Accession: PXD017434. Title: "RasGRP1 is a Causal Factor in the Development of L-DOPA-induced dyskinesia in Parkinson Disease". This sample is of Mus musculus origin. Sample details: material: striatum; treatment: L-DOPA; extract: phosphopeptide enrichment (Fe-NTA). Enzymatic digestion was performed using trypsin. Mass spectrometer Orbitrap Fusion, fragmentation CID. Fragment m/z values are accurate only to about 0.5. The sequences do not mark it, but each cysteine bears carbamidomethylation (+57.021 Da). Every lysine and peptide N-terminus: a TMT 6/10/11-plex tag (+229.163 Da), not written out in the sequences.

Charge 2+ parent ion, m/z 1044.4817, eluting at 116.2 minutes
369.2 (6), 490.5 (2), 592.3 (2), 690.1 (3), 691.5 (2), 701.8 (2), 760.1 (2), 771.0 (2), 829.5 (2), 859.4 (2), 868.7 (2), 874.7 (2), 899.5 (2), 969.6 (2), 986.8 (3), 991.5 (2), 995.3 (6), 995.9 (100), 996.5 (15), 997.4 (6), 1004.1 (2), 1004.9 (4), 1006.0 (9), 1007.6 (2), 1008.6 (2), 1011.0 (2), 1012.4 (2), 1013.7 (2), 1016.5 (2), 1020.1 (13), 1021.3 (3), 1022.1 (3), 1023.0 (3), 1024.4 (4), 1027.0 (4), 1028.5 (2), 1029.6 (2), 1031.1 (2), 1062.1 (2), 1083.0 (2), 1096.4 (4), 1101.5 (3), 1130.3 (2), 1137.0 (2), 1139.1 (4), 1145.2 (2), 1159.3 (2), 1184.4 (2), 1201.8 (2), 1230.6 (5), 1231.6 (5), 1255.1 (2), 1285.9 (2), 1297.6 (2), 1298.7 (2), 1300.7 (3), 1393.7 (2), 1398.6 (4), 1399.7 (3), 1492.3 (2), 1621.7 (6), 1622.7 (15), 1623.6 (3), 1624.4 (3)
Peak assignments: 369.2 -> y3 +PPR; 690.1 -> y6 +PGS[Phospho]; 1230.6 -> b10; 1398.6 -> b12 +PA; 592.3 -> y6-H3PO4; 1621.7 -> b15-H3PO4; 995.9 -> precursor-H3PO4++; 1231.6 -> b10 isotope; 1399.7 -> b12 isotope
Possible identities:
- GGPCVESWGAPAPGS[Phospho]PPR - strong
Modified residues: phosphorylation on S15
Mass error: -0.5 ppm
Intensity explained: 43%
Bonds covered: 3 of 17
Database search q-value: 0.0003
Protein: Calcium/calmodulin-dependent protein kinase kinase 2 (Camkk2, Q8C078)
Location: 558-575
Observed mass: 2086.949 Da
Order not fixed by the main ion series: G1-A10, P11-A12, P13-S15, P16-R18